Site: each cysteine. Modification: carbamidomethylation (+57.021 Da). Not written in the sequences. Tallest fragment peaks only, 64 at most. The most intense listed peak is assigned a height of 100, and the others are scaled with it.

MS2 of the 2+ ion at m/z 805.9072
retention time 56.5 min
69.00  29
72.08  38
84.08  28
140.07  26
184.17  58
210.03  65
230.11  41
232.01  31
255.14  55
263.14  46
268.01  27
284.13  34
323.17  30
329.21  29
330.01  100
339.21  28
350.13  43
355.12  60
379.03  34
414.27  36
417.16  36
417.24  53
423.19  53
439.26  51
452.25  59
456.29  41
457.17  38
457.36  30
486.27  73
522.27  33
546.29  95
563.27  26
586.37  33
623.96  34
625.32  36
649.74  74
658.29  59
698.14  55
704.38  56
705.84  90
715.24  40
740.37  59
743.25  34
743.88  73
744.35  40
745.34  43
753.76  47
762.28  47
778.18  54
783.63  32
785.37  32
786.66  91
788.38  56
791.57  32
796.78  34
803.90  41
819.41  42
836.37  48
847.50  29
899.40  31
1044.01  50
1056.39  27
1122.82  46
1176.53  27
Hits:
1. SIVGEHVDVEELER, probable
Molecular formula: C68H111N19O26 | Theoretical neutral mass: 1609.7948 Da | Mass error: +3.2 ppm | Explained intensity: 17% | Bond coverage: 4 of 13 | Order not fixed by the main ion series: S1-I2, V3-E5, H6-E10, L12-R14
Fragment ions: 72.08: immonium V | 339.21: b4-H2O | 417.24: y3 | 546.29: y4 | 563.27: y9^2+ | 658.29: y5-NH3 | 704.38: b7-H2O | 705.84: y12^2+ | 819.41: b8-H2O

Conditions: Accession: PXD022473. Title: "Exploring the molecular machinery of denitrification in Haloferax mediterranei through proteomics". Source species: Haloferax mediterranei ATCC 33500. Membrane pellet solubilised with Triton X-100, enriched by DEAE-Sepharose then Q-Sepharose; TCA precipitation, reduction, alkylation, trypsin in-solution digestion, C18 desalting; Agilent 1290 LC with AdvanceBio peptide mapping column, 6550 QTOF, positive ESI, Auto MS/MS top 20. Experimental condition: strain: R-4 (ATCC 33500); material: membrane fraction (detergent micelles); genotype: wild type; treatment: anaerobic with 50 mM nitrate (denitrifying); time: 6 days anaerobic incubation; medium: 20% salt water with 0.5% yeast extract; extract: Triton X-100 solubilised membrane proteins; method: reversed-phase peptide LC, positive ESI QTOF, Auto MS/MS. Protein cleavage by trypsin. The experiment used CID for fragmentation.